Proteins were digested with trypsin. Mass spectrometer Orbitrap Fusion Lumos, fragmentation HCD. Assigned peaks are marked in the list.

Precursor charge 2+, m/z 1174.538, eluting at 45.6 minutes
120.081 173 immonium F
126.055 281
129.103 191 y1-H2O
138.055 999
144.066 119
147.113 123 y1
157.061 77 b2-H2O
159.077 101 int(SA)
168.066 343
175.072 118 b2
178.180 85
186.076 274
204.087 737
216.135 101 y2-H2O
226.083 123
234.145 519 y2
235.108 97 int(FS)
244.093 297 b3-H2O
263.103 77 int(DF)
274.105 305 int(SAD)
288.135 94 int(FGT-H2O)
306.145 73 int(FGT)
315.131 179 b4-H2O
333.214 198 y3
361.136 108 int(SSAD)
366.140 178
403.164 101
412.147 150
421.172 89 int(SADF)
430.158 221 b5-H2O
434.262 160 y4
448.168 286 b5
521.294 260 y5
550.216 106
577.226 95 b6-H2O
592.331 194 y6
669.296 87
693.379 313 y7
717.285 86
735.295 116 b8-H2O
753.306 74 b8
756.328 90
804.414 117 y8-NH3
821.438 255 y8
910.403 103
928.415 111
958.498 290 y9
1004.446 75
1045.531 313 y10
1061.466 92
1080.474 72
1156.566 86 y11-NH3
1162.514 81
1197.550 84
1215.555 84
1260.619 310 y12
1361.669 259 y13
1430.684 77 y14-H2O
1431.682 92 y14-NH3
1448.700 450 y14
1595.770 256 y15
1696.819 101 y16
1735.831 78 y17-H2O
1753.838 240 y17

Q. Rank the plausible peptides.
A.
1. SSSADFGTFSTSQSHQTASTVSK	99%

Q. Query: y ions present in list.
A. y1, y2, y3, y4, y5, y6, y7, y8, y9, y10, y12, y13, y14, y15, y16 and y17.